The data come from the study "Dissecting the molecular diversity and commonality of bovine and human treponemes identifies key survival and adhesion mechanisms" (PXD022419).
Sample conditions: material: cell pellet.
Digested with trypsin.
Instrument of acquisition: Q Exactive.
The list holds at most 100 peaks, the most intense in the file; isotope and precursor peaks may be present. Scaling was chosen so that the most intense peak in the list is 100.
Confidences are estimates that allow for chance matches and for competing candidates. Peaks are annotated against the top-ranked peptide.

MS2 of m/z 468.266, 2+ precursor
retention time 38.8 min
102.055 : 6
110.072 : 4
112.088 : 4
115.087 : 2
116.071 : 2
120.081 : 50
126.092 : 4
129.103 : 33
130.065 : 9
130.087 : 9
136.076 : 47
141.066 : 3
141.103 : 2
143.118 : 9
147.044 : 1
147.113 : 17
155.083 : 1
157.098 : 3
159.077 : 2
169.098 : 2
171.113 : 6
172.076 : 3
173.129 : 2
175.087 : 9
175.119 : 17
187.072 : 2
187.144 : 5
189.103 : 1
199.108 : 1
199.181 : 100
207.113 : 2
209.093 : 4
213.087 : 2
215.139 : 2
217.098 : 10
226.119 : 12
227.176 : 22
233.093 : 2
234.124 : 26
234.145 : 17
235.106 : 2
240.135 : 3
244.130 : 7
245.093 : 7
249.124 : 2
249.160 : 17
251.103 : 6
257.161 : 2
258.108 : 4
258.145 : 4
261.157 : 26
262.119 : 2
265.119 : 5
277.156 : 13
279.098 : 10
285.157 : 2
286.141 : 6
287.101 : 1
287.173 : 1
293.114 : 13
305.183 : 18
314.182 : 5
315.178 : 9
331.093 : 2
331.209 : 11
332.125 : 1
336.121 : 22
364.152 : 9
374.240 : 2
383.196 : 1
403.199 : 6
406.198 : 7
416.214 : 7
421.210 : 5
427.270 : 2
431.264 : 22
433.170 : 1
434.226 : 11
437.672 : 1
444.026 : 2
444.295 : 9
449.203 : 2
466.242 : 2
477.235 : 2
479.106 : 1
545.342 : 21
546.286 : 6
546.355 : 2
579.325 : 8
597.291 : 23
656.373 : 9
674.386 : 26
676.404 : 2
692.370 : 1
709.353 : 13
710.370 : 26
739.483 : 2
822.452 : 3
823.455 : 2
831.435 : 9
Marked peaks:
147.113 → y1 +K
261.157 → y2 +N
374.240 → y3 +L
431.264 → y4 +G
546.286 → y5 +D
709.353 → y6 +Y
227.176 → b2 +LI
129.103 → y1-H2O
130.087 → y1-NH3
244.130 → y2-NH3
199.181 → a2
285.157 → int GLN
286.141 → int DGL
336.121 → int YDG
449.203 → int IYDG
136.076 → immonium Y
Possible peptides:
1. LIYDGLNK: 99%
Chemical formula: C43H70N10O13; Monoisotopic mass: 934.5124 Da; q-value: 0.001; Protein match: Uncharacterized protein (HMPREF9195_02122, A0AA87TFU0); Protein positions: 104-111; Order taken from the database: none